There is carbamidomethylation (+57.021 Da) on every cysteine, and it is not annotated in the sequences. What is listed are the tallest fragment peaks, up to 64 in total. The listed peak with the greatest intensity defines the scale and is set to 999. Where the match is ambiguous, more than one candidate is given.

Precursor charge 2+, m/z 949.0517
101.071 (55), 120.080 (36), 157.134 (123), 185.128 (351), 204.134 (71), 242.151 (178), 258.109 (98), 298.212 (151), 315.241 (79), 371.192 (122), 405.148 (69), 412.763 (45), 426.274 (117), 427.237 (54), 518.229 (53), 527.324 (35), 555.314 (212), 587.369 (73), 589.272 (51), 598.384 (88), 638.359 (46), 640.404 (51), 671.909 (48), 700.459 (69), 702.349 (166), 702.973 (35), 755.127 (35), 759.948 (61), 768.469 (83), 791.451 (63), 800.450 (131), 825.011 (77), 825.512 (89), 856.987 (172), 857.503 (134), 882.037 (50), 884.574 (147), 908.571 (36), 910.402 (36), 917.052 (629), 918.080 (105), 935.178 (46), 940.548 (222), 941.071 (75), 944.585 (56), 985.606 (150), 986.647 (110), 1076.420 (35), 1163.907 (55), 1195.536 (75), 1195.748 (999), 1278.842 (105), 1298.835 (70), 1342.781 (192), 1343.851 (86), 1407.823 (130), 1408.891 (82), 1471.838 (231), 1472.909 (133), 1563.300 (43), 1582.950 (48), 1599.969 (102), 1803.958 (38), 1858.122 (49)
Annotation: 101.071 = imm. Q | 157.134 = a2+ | 185.128 = b2+ | 204.134 = y2+ | 242.151 = internal LQ | 258.109 = internal QE | 298.212 = b3+ | 371.192 = internal LQE | 426.274 = b4+ | 518.229 = internal LQEM(ox) | 555.314 = b5+ | 587.369 = y5+ | 598.384 = y11++ | 671.909 = y12++ | 700.459 = y6+ | 702.349 = b6+ | 791.451 = y14-H2O++ | 800.450 = y14++ | 856.987 = y15++ | 884.574 = y8+ | 917.052 = prec-CH4SO++ | 940.548 = prec-NH3++ | 985.606 = y9+ | 1195.748 = y11+ | 1342.781 = y12+ | 1407.823 = y13-CH4SO+ | 1471.838 = y13+
ID: ALLQEM(ox)PLTALLRNLGK 99%
Molecular formula: C84H149N23O24S; Precursor error: +1.2 ppm; Matched intensity: 68%; Observed mass: 1896.089 Da

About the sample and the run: The sample was prepared from Homo sapiens. The proteins were cleaved with trypsin. Precursor fragmentation: HCD.